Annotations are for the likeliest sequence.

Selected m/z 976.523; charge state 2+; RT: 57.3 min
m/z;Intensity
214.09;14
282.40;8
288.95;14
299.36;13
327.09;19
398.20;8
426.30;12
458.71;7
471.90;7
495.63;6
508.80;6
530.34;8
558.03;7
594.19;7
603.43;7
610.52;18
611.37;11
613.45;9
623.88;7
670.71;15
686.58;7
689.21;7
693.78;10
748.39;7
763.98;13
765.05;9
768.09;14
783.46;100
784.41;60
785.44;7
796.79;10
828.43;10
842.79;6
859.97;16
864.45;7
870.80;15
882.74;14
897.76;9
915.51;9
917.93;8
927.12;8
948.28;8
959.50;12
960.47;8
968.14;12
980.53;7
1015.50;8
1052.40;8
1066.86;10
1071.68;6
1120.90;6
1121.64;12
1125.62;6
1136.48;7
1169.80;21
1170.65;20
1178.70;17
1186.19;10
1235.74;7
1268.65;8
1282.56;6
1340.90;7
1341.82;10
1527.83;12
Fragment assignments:
- 783.46: y7
- 784.41: y7 isotope
- 1169.80: b12
- 327.09: b4
- 214.09: b3
- 288.95: y2
- 882.74: y8
- 763.98: y14(2+)
- 299.36: a4
- 426.30: b5
- 915.51: b10-H2O
- 530.34: y4
- 398.20: a5
- 1052.40: b11-H2O
- 594.19: b7-H2O
- 864.45: y8-H2O
- 1340.90: y12
- 686.58: y6
Top candidate: AAALVADYGTHVPGVQINR
Probability: 0.99
Alternatives: none found
Chemical formula: C86H138N26O26; Matched intensity: 44%; Backbone bonds with an ion: 9 of 18

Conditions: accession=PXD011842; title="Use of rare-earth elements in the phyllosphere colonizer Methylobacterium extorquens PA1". Sample: Methylorubrum extorquens PA1. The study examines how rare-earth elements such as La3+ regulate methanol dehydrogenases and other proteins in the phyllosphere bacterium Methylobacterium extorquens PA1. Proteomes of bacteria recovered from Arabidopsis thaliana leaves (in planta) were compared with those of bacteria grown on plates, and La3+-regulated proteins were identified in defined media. Sample details: strain: PA1; material: bacterial cells; setting: in planta (Arabidopsis thaliana phyllosphere). Peptides were generated by digestion with trypsin. Measured on Orbitrap Fusion (HCD). Low-resolution MS/MS; allow 0.5 m/z on fragment masses.